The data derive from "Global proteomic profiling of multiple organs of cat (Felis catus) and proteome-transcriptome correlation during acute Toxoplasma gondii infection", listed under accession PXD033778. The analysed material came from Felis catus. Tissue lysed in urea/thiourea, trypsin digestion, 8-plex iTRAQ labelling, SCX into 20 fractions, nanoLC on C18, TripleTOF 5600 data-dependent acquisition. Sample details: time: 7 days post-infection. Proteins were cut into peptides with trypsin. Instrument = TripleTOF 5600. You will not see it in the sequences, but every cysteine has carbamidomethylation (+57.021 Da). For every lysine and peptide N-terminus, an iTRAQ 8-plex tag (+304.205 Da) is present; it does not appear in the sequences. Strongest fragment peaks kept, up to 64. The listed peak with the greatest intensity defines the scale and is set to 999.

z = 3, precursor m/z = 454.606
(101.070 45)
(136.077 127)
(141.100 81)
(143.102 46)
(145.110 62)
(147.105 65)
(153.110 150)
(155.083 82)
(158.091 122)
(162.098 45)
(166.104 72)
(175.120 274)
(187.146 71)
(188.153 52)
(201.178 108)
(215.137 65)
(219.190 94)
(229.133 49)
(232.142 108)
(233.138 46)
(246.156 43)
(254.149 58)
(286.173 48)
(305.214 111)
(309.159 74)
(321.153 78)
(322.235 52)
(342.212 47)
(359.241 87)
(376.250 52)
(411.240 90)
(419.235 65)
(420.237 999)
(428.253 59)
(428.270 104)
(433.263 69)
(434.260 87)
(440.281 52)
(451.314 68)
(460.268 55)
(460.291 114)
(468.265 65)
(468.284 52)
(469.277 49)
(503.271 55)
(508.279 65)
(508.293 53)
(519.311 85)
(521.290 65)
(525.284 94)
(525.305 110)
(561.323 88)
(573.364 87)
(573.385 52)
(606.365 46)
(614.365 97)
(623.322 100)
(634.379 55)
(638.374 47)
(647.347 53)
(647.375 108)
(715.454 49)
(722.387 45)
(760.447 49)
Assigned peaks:
175.12  y1
246.16  y2
359.24  y3
460.29  y4
573.36  y5
715.45  y7
420.24  b1
519.31  b2
647.38  b3
158.09  y1-17
229.13  y2-17
342.21  y3-17
101.07  Imm-Q
305.21  tag ion
Suggested sequence: DVQAALTLAR - high
Calculated monoisotopic mass: 1360.7981 Da
Intensity explained: 39%
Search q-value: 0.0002
Protein: Ketoreductase domain-containing protein (HSD17B10, A0ABI7W894)
Residues the ladder does not order: none